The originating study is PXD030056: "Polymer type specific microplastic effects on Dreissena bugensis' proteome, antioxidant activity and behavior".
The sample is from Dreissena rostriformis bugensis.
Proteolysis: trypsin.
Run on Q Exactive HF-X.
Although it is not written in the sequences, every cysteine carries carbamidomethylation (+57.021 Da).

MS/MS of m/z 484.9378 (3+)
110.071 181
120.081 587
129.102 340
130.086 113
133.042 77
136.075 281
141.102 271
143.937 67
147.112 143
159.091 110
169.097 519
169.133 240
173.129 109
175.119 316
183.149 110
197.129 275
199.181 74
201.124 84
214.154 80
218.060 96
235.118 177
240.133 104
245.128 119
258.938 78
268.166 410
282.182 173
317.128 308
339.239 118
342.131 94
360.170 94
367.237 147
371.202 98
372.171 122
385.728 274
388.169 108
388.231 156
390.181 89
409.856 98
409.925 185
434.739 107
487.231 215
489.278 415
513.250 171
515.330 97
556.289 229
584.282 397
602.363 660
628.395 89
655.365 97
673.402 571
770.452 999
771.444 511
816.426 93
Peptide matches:
1. CGVPVAVPALTVNR (confidence 99%)
Modifications: only the fixed ones | Calculated monoisotopic mass: 1451.7919 Da | Mass error: -0.2 ppm | Share of listed intensity explained: 47% | Backbone bonds with an ion: 10 of 13 | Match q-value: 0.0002 | Neutral mass: 1451.792 Da | Residues the ladder does not order: C1-G2, P4-V5, V12-N13
Peak identities: {"a1": 133.042, "y1": 175.119, "b2": 218.060, "int(PVA)": 268.166, "int(PAL)": 282.182, "b3": 317.128, "int(VPVA)": 367.237, "y3-NH3": 371.202, "y7²⁺": 385.728, "y3": 388.231, "y4": 489.278, "b5": 513.250, "a6": 556.289, "b6": 584.282, "y5": 602.363, "y6": 673.402, "y7": 770.452}